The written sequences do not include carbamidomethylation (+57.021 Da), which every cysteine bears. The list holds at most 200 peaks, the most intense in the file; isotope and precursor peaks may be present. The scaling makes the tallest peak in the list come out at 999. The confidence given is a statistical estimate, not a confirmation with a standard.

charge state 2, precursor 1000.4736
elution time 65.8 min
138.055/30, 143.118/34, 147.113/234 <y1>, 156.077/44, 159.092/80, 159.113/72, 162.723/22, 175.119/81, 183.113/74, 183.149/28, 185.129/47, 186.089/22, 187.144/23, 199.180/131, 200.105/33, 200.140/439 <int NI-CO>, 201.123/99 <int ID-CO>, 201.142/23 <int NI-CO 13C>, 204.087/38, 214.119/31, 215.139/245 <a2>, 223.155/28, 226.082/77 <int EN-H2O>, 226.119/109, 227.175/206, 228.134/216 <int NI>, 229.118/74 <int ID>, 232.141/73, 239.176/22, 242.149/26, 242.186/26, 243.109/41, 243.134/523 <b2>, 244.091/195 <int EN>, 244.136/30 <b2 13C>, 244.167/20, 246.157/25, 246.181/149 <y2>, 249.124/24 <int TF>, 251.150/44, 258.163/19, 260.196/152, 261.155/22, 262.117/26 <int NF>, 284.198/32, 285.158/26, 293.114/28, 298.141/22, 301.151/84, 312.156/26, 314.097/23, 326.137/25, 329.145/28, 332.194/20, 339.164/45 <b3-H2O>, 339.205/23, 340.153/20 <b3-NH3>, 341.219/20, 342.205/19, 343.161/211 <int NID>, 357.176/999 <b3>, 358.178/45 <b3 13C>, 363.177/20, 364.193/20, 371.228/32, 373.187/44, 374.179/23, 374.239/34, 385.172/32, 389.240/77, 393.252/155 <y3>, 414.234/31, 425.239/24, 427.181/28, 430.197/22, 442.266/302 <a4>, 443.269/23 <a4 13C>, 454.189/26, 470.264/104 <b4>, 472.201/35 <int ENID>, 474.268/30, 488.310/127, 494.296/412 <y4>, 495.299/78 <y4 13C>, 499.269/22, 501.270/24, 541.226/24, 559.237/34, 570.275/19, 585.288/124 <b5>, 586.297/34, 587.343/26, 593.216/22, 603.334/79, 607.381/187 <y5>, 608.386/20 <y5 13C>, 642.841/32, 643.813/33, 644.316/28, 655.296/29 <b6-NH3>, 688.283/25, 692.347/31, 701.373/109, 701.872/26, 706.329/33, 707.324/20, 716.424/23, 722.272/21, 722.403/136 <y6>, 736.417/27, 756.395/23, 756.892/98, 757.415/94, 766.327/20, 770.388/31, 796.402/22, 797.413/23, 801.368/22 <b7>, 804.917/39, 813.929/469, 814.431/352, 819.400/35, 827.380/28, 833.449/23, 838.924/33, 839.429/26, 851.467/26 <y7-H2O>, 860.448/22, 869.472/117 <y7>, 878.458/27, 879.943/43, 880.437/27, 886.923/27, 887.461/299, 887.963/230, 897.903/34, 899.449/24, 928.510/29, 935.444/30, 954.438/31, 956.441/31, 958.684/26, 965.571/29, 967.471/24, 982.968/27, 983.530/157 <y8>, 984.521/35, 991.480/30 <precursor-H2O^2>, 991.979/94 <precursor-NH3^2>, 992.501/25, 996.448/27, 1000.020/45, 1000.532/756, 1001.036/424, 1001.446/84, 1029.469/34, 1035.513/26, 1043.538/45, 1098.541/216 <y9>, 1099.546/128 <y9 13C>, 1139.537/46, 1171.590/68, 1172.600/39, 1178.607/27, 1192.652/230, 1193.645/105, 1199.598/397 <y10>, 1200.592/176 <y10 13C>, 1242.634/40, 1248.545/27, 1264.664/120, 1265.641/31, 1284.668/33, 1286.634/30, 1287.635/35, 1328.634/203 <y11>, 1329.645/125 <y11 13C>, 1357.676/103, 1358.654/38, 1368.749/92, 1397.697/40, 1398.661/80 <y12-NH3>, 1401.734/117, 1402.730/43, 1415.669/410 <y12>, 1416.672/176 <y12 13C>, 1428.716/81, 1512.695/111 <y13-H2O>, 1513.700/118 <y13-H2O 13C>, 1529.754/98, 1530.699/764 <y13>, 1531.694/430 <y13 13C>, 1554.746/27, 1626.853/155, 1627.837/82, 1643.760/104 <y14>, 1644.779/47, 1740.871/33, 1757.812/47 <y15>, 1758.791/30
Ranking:
1. LENIDSETDNFDITFVK (prob. 0.90)
Modified residues: none
Formula: C88H134N20O33
Calculated monoisotopic mass: 1998.9422 Da
Error: -4.8 ppm
Matched intensity: 51%
Species: Psylliodes chrysocephalus

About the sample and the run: Sample species: Psylliodes chrysocephalus. Experimental condition: material: whole body, adult females (pool of 4). The proteins underwent trypsin digestion. Spectra were recorded on Q Exactive using HCD fragmentation.